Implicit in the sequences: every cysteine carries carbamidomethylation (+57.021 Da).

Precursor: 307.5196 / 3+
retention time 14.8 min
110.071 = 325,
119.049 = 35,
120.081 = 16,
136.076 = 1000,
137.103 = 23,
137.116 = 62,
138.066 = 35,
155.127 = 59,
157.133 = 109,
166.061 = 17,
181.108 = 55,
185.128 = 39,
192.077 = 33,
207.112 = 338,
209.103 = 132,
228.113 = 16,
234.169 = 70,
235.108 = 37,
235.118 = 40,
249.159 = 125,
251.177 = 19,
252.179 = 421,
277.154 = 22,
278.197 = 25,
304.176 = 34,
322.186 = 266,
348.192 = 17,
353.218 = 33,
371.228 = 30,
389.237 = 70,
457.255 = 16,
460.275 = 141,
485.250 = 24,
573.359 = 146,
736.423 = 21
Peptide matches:
1. LAYIAHPK[+8.0142] (99%)
PTMs: a heavy SILAC label on K8; Calculated monoisotopic mass: 919.5371 Da; Mass error: -0.1 ppm; Intensity explained: 92%; Bond coverage: 6 of 7; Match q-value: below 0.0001; Precursor neutral mass: 919.537 Da
What each peak is: immonium H 110.071; immonium Y 136.076; y1-H2O 137.116; y1 155.127; a2 157.133; int. AH-CO 181.108; b2 185.128; int. AY-CO 207.112; int. AH 209.103; y2-H2O 234.169; int. AY 235.108; int. HP 235.118; int. YI-CO 249.159; y2 252.179; int. YI 277.154; int. IAH 322.186; b3 348.192; y3-H2O 371.228; y3 389.237; y4 460.275; int. YIAH 485.250; y5 573.359; y6 736.423

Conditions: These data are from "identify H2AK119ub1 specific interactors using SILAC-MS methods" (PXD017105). This sample is of Homo sapiens origin. Cleaved with trypsin. Fragment spectra were generated by HCD and measured on Q Exactive.